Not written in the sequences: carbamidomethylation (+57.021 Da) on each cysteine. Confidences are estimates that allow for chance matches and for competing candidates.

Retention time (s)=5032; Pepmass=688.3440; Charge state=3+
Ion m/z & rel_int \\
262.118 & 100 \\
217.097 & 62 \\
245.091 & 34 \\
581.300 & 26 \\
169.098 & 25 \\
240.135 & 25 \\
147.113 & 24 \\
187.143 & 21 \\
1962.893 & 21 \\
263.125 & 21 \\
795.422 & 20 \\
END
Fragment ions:
147.113  y1
581.300  y5
795.422  y7
262.118  b2
245.091  b2-NH3
169.098  int PA
240.135  int PAA
Match: FNFEKFPAADTTLTTTMK (60%)

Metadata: The sample originates from Microbacterium sp. LEw-1055. Sample details: strain: Viu22. Protease: trypsin. For these measurements the instrument was Q Exactive HF.